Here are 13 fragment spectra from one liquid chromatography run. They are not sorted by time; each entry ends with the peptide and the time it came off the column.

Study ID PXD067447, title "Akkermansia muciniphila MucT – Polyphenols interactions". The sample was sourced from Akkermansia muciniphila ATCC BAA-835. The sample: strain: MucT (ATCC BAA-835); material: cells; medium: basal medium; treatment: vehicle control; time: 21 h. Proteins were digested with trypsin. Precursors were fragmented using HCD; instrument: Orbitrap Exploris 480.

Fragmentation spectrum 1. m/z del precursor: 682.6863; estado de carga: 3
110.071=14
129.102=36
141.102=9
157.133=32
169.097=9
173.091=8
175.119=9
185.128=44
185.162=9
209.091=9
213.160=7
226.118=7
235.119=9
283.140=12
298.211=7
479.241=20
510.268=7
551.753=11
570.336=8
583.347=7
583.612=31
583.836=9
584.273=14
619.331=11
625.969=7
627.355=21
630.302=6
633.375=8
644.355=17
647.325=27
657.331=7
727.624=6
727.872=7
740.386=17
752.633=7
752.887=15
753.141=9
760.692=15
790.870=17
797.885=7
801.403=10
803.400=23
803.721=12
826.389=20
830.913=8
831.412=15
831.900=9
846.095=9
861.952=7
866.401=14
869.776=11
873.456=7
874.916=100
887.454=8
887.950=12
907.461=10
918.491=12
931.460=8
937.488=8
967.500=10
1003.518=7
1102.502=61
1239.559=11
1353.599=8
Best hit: ALIPANINHPECEPMAIGR, probability 0.90
Explained peaks:
874.916	y16++
1102.502	y10
185.128	b2
157.133	a2
583.612	y16+++
647.325	internal PANINH
826.389	y15++
644.355	y6
790.870	y14++
866.401	y16-NH3++
110.071	imm H
283.140	internal PAN
1239.559	y11
551.753	y10++
175.119	y1
1353.599	y12
931.460	y17++
510.268	internal PANIN
298.211	b3
Elution time: 29.2 minutes

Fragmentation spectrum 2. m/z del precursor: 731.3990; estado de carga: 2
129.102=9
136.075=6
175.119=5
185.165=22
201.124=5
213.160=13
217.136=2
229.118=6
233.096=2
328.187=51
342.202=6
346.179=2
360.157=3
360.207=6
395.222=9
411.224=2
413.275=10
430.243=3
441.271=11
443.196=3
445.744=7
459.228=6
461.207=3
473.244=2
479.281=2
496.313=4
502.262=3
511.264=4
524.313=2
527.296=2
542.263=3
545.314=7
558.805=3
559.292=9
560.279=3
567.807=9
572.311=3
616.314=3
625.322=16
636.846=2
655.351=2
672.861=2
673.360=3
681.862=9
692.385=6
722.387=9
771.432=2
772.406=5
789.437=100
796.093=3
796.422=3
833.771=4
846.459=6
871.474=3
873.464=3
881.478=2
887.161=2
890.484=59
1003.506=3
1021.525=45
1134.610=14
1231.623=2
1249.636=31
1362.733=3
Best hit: VLDLMTPFGKGQR, probability 0.99
Explained peaks:
789.437	y7
890.484	y8
328.187	b3
1021.525	y9
1249.636	y11
185.165	a2
625.322	y11++
1134.610	y10
213.160	b2
441.271	b4
413.275	a4
681.862	y12++
559.292	y10-NH3++
567.807	y10++
395.222	y7++
722.387	p-H2O++
445.744	y8++
545.314	y5
692.385	y6
342.202	internal LDL
229.118	internal LD
175.119	y1
772.406	y7-NH3
201.124	internal LD-CO
511.264	y9++
360.157	internal DLM
673.360	b6
572.311	b5
461.207	internal DLMT
616.314	y11-H2O++
430.243	internal PFGK
873.464	y8-NH3
558.805	y10-H2O++
502.262	y9-H2O++
1003.506	y9-H2O
655.351	b6-H2O
473.244	internal LDLM
233.096	internal MT
1231.623	y11-H2O
346.179	internal LMT
672.861	y12-H2O++
Elution time: 30.4 minutes

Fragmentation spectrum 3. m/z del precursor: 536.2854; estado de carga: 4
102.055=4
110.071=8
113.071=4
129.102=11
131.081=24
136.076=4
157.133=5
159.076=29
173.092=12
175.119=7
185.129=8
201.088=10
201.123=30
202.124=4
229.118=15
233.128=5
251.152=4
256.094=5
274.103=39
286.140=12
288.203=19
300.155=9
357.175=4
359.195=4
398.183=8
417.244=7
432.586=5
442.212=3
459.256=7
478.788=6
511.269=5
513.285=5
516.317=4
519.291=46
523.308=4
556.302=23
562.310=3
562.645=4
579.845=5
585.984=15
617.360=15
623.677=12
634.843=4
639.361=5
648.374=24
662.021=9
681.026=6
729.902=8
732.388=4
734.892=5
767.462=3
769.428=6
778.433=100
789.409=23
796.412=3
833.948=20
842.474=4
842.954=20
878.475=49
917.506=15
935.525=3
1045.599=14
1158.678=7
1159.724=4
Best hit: TGDLAEPYHLKKGDTVEIR, probability 0.99
Explained peaks:
778.433	y13++
878.475	y15++
519.291	y13+++
274.103	b3
201.123	internal TV
159.076	b2
131.081	a2
648.374	y11++
789.409	y7
833.948	y14-H2O++
842.954	y14++
288.203	y2
229.118	internal DL
585.984	y15+++
917.506	y8
617.360	y5
1045.599	y9
286.140	internal GDL
173.092	internal AE-CO
623.677	y16+++
201.088	internal AE
300.155	internal DLA
662.021	y17+++
110.071	imm H
398.183	internal PYH
185.129	internal LA
729.902	y12++
459.256	y8++
1158.678	y10
175.119	y1
417.244	y3
681.026	y18+++
769.428	y13-H2O++
157.133	internal LA-CO
511.269	internal PYHL
256.094	b3-H2O
579.845	y10++
639.361	internal PYHLK
432.586	y11+++
732.388	y6
357.175	internal GDLA
136.076	imm Y
523.308	y9++
516.317	y4
562.645	y14+++ 13C
102.055	imm E
251.152	internal HL
562.310	y14+++
Elution time: 19.0 minutes

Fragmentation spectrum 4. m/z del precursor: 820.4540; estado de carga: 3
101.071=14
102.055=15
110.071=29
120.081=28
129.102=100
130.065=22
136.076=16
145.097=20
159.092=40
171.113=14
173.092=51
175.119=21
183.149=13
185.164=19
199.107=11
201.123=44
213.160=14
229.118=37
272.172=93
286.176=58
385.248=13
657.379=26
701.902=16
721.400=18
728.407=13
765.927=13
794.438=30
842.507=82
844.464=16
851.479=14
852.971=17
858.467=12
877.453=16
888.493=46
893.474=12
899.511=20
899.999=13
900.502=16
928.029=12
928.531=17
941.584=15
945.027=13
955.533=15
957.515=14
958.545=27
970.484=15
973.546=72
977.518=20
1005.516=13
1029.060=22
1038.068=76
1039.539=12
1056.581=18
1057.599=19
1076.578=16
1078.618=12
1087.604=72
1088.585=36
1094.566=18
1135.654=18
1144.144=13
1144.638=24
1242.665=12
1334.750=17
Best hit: TAIVEGLAQEIAQGHVPELLRSK, probability 0.90
Explained peaks:
129.102	y1-H2O
842.507	y7
1038.068	y19++
973.546	y18++
1087.604	y20++
286.176	b3
173.092	b2
888.493	y16++
110.071	imm H
1144.638	y21++ 13C
1029.060	y19-H2O++
145.097	a2
1135.654	y10
852.971	y15++
1334.750	y12
844.464	y15-NH3++
102.055	imm E
941.584	y8
101.071	imm Q
945.027	y17++
385.248	b4
1144.144	y21++
Elution time: 40.8 minutes

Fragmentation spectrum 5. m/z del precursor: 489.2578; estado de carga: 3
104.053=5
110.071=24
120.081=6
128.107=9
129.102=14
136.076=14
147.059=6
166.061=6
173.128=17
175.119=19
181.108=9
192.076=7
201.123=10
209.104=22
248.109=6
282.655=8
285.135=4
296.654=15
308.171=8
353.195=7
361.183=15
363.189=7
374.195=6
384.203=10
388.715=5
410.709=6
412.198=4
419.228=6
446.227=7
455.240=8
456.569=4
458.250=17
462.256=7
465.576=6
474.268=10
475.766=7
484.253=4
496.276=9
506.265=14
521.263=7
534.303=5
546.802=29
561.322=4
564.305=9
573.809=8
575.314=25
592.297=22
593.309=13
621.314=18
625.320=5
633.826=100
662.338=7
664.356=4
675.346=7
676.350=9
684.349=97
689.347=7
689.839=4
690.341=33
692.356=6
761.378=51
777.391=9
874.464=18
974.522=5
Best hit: AHVFHLADTIGER, probability 0.99
Explained peaks:
761.378	y7
690.341	y6
575.314	y5
110.071	imm H
592.297	b5
209.104	b2
175.119	y1
874.464	y8
361.183	y3
296.654	b5++
506.265	y9++
384.203	internal HVF
474.268	y4
564.305	a5
181.108	a2
308.171	b3
455.240	b4
353.195	b6++
689.347	y12-NH3++
446.227	b8++
521.263	internal HVFH
465.576	y12+++
120.081	imm F
388.715	b7++
Likely co-fragmented peptide: RFPGYATDVVTDK (3+), giving y3 363.189, b4 458.250, y4 462.256, y5 561.322, b5 621.314, y6 676.350, b6 692.356
Elution time: 21.2 minutes

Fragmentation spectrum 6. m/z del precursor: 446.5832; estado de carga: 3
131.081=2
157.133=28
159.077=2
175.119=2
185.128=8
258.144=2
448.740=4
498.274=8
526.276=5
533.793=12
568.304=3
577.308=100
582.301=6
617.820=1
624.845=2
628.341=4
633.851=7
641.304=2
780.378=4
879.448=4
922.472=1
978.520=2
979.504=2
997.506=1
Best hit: ALSAVVRDFFGR, probability 0.99
Explained peaks:
577.308	y10++
157.133	a2
533.793	y9++
498.274	y8++
185.128	b2
633.851	y11++
526.276	y4
879.448	y7-NH3
448.740	y7++
780.378	y6-NH3
568.304	y10-H2O++
641.304	y5
131.081	internal SA-CO
175.119	y1
624.845	y11-H2O++
258.144	internal SAV
159.077	internal SA
978.520	y8-NH3
Elution time: 37.0 minutes

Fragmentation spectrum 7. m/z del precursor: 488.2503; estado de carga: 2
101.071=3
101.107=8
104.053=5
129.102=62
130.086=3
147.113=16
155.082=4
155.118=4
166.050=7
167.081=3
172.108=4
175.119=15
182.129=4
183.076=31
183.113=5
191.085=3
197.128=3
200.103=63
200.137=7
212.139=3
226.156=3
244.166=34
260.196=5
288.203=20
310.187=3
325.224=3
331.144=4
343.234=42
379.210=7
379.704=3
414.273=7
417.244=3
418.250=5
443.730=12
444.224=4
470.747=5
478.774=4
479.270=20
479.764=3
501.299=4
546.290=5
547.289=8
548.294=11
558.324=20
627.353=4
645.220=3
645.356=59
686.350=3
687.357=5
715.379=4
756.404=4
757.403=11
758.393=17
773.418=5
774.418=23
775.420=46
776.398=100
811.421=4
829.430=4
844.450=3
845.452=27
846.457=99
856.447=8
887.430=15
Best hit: AQMSGSAPVK, probability 0.99
Explained peaks:
776.398	y8
200.103	b2
129.102	y1-H2O
645.356	y7
343.234	y3
183.076	b2-NH3
558.324	y6
758.393	y8-H2O
147.113	y1
887.430	y9-NH3
443.730	y9-H2O++
101.107	imm K
414.273	y4
104.053	imm M
331.144	b3
172.108	a2
501.299	y5
325.224	y3-H2O
197.128	internal PV
101.071	imm Q
130.086	y1-NH3
Likely co-fragmented peptide: KAQVEEIR (2+), giving y1 175.119, b2 200.137, y2 288.203, y3 417.244, y4 546.290, y6 773.418, y7 844.450
Elution time: 8.8 minutes

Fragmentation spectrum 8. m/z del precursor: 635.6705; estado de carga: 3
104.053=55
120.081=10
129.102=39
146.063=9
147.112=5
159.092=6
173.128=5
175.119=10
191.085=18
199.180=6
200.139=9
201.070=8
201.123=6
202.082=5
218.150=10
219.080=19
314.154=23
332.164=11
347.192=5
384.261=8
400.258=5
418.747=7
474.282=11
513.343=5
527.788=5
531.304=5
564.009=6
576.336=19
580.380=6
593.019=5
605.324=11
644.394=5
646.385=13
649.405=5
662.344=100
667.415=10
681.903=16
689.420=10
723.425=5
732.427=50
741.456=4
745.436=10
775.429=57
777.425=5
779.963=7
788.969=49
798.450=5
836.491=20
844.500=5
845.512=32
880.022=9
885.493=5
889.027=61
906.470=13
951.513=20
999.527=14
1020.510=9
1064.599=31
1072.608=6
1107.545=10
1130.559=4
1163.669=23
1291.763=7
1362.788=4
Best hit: LAKAPVSMSNMLGMWLR, probability 0.99
Explained peaks:
662.344	y5
775.429	y6
104.053	imm M
999.527	b10
906.470	y7
605.324	y4
474.282	y3
667.415	b7
1107.545	y9
175.119	y1
1020.510	y8
384.261	b4
159.092	imm W
580.380	b6
885.493	b9
798.450	b8
649.405	b7-H2O
Elution time: 44.7 minutes

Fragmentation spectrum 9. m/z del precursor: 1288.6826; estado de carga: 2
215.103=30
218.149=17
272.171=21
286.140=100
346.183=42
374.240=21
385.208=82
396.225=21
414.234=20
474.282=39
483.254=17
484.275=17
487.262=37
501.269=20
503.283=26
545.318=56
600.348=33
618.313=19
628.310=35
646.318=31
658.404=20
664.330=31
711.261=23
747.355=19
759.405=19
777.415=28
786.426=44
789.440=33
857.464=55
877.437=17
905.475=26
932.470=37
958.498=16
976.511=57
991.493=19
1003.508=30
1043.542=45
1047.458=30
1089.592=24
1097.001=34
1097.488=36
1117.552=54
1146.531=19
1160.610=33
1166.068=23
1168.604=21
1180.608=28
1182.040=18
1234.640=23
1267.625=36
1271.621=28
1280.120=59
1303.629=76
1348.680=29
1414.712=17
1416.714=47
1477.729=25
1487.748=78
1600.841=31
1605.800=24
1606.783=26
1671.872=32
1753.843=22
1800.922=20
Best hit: AAVTASYLQAIALWNAGKEDEGVAK, probability 0.90
Explained peaks:
286.140	internal EGV
1487.748	y14
1303.629	y12
976.511	b10
1117.552	y11
1416.714	y13
932.470	y9
1671.872	y16
1600.841	y15
664.330	b7
646.318	b7-H2O
1003.508	y10
777.415	b8
503.283	y5
905.475	b9
1089.592	b11
396.225	b5-H2O
374.240	y4
414.234	b5
501.269	b6
747.355	y7
759.405	b8-H2O
618.313	y6
218.149	y2
483.254	b6-H2O
958.498	b10-H2O
Likely co-fragmented peptide: MDSYVDLFQENGGSMIMIAKGNR (2+), giving y3 346.183, y4 474.282, y5 545.318, y6 658.404, b6 711.261, y7 789.440, y12 1234.640, y13 1348.680, y14 1477.729
Elution time: 40.1 minutes

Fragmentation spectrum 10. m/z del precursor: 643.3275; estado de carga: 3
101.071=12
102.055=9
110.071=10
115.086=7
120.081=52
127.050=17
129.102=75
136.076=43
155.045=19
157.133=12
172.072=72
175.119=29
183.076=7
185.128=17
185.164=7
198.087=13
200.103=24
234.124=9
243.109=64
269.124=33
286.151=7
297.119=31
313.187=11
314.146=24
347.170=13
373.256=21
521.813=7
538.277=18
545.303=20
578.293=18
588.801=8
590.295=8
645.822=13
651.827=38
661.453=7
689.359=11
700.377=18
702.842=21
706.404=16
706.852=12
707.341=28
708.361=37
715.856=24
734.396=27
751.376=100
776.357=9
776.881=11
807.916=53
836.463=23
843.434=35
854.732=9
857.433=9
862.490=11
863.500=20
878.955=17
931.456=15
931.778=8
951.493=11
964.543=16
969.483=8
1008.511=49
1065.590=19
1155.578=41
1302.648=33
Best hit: GNAAIAQFFGDKYGDVVR, probability 0.99
Explained peaks:
751.376	y13++
172.072	b2
243.109	b3
807.916	y14++
120.081	imm F
1008.511	y9
136.076	imm Y
1155.578	y10
651.827	y11++
708.361	y6
843.434	y15++
1302.648	y11
297.119	b4-NH3
175.119	y1
707.341	y12-NH3++
200.103	internal AQ
314.146	b4
715.856	y12++
836.463	y7
373.256	y3
545.303	y5
155.045	b2-NH3
578.293	y10++
185.128	internal AI
878.955	y16++
347.170	internal AQF
157.133	internal AI-CO
101.071	imm Q
706.852	y12-H2O++
313.187	internal IAQ
951.493	y8
286.151	a4
Elution time: 34.3 minutes

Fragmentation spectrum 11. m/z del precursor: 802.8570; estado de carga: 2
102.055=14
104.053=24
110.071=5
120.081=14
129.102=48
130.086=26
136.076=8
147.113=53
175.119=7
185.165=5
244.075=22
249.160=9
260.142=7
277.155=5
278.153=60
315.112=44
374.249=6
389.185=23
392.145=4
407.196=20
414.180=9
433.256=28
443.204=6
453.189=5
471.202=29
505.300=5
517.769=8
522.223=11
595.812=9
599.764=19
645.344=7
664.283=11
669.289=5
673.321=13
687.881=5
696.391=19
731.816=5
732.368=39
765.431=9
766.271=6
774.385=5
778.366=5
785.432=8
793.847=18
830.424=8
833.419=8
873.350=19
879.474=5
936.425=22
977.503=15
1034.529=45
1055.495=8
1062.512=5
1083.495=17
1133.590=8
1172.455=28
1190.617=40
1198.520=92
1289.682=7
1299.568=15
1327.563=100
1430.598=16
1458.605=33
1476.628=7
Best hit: IYRPSDTCFDEMK, probability 0.99
Explained peaks:
1327.563	b11
1198.520	b10
278.153	y2
147.113	y1
129.102	y1-H2O
732.368	b6
1458.605	b12
1172.455	y10
433.256	b3
130.086	y1-NH3
104.053	imm M
389.185	y3-H2O
936.425	b8
407.196	y3
599.764	b10++
873.350	y7
793.847	p-H2O++
1083.495	b9
1299.568	a11
120.081	imm F
102.055	imm E
522.223	y4
664.283	b11++
249.160	a2
833.419	b7
136.076	imm Y
1055.495	a9
260.142	y2-H2O
669.289	y5
277.155	b2
392.145	internal FDE
Elution time: 24.3 minutes

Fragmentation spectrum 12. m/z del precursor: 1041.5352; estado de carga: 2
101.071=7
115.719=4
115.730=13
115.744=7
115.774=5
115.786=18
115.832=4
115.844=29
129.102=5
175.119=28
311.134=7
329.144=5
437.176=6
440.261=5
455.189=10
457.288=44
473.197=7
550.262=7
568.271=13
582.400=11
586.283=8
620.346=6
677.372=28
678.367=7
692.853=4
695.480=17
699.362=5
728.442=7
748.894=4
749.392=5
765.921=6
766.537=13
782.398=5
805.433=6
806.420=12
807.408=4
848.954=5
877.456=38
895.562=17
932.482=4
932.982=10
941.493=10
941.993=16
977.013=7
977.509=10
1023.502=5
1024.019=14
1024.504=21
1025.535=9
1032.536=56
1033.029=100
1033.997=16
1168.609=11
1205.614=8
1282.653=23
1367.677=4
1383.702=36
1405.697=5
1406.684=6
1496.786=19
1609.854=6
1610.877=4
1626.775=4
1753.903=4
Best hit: EAQGSLLTNKYAEGYPGKR, probability 0.99
Explained peaks:
1033.029	p-NH3++
1032.536	p-H2O++
457.288	y4
877.456	y8
1383.702	y12
677.372	y6
175.119	y1
1282.653	y11
1496.786	y13
941.993	y17++ 13C
568.271	b6-H2O
806.420	y7
1168.609	y10
977.509	y18++ 13C
932.982	y17-NH3++
941.493	y17++
455.189	b5-H2O
586.283	b6
1205.614	b11
311.134	b3-H2O
977.013	y18++
101.071	imm Q
473.197	b5
805.433	y14++
620.346	y5
1609.854	y14
749.392	y13++ 13C
699.362	b7
1405.697	b13
782.398	b8-H2O
848.954	y15++
329.144	b3
440.261	y4-NH3
748.894	y13++
932.482	y17-H2O++
Elution time: 19.8 minutes

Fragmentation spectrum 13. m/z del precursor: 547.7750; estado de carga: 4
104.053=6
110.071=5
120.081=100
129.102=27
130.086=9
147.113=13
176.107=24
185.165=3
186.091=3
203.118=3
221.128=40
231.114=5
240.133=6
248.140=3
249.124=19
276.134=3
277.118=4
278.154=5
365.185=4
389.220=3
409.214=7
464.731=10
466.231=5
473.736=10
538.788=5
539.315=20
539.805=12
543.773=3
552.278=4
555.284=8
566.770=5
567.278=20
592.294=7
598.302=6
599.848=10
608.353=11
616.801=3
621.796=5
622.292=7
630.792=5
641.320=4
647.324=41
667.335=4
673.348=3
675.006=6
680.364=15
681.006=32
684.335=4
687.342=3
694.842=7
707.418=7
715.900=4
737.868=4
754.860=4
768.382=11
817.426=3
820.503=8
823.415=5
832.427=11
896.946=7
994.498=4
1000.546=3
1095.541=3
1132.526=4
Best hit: FTFEKFKQADEHLTTSMK, probability 0.99
Explained peaks:
120.081	imm F
647.324	y16+++
221.128	a2
681.006	y17+++
129.102	y1-H2O
567.278	y5
249.124	b2
680.364	y6
147.113	y1
768.382	y13++
832.427	y14++
473.736	y8++
464.731	y8-H2O++
130.086	y1-NH3
555.284	y14+++
622.292	y11-NH3++
896.946	y15++
409.214	y7++
694.842	y12++
598.302	y15+++
104.053	imm M
110.071	imm H
466.231	y4
630.792	y11++
566.770	y10++
621.796	y11-H2O++
823.415	y14-H2O++
278.154	y2
231.114	b2-H2O
754.860	b12++
277.118	internal FE
552.278	internal FEKF
365.185	y3
1132.526	y10
817.426	y7
Likely co-fragmented peptide: QFLVSAFKR (2+), giving b2 276.134, b3 389.220, y5 608.353, y6 707.418, y7 820.503
Elution time: 25.1 minutes